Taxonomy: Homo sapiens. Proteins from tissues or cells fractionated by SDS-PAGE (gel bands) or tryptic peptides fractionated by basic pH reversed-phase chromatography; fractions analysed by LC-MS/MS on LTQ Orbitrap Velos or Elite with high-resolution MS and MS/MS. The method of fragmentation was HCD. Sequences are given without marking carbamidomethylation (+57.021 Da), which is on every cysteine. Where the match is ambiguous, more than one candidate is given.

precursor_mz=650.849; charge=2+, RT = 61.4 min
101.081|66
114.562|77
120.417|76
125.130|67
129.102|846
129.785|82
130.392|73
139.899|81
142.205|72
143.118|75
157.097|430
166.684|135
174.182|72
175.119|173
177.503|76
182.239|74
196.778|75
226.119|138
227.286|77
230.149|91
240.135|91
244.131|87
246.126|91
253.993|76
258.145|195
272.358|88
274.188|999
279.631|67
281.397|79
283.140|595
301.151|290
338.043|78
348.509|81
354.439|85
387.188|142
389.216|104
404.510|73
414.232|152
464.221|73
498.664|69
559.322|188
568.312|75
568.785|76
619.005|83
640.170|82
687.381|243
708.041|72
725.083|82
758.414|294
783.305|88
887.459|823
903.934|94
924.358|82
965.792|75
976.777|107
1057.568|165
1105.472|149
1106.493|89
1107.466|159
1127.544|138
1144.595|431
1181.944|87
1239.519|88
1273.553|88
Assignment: [+43.0058]-ISGIEAQLGDVR, 0.99
Modified residues: carbamylation on the N-terminus; Elemental formula: C54H93N17O20; Cleavages seen: 10 of 11; Protein's organism: Homo sapiens; Stretches of unproven order: L8-G9
Fragment ions: {"a1": 129.102, "b1": 157.097, "y1": 175.119, "b2-H2O": 226.119, "int SGI-H2O": 240.135, "b2": 244.131, "int SGI": 258.145, "y2": 274.188, "b3-H2O": 283.140, "b3": 301.151, "int SGIE": 387.188, "y3": 389.216, "b4": 414.232, "y5": 559.322, "y6": 687.381, "y7": 758.414, "y8": 887.459, "y10": 1057.568, "y11": 1144.595}